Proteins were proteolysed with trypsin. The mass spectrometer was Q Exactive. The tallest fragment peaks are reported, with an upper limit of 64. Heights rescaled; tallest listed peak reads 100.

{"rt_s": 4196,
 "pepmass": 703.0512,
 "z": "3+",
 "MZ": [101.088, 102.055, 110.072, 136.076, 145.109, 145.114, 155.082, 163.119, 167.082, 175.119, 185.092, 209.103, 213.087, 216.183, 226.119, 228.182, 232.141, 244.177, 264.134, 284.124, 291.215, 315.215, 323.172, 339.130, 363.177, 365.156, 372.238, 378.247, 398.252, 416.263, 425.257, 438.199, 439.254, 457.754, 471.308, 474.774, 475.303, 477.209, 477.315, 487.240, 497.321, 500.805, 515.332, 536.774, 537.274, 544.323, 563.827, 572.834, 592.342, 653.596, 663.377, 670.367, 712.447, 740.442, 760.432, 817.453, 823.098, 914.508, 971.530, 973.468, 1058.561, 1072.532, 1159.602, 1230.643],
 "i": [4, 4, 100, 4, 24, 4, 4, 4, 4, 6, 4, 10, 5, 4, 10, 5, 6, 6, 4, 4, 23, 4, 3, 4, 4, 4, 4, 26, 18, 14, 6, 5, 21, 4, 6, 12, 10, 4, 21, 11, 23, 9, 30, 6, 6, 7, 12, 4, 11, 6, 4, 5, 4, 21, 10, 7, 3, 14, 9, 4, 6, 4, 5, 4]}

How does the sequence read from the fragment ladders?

Neutral mass 2106.132 Da (precursor m/z 703.0512, 3+).

Starting from water plus a proton (19.018), the y series reads from the C-terminus:
y1 291.215: +272.197 = K(+144.10)
y2 378.247: +87.032 = S
y3 477.315: +99.068 = V
y4 592.342: +115.027 = D
y5 663.377: +71.035 = A
y6 760.432: +97.055 = P
y7 817.453: +57.021 = G
y8 914.508: +97.055 = P
y9 971.530: +57.022 = G
y10 1058.561: +87.031 = S
y11 1159.602: +101.041 = T
y12 1230.643: +71.041 = A
Going from the last y ion to the whole peptide (MH+): 876.50 = an unread stretch

b series | from N-terminus | start H+ (1.007):
b1 244.177: +243.170 = V with the terminal +144.10
b2 315.215: +71.038 = A
b3 416.263: +101.048 = T
b4 515.332: +99.069 = V
b6 740.442: +225.110 = a gap consistent with P + Q

From b 740.442, y 1230.643 and the neutral mass: 137.06 = H

So far the sequence reads [iTRAQ4plex]-VATV<225.110>HATSGPGPADVSK[iTRAQ4plex], with masses in place of the unread parts.

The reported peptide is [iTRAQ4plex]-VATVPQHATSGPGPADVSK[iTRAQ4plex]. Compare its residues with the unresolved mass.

225.110: PQ, 225.111 by calculation
Calculated mass 2106.131 Da; observed 2106.132 Da.

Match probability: 99%
Labelled peaks: imm. H 110.072, cleaved tag 145.109, internal GP 155.082, internal HA 209.103, a1 216.183, internal PQ 226.119, b1 244.177, internal PAD 284.124, y1 291.215, b2 315.215, internal PGPA 323.172, internal PQH 363.177, y2 378.247, b3-H2O 398.252, b3 416.263, internal PGPAD 438.199, b7++ 439.254, y8++ 457.754, b8++ 474.774, y3 477.315, b4-H2O 497.321, b4 515.332, y4 592.342, y5 663.377, a6 712.447, b6 740.442, y6 760.432, y7 817.453, y8 914.508, y9 971.530, y10 1058.561, y11 1159.602, y12 1230.643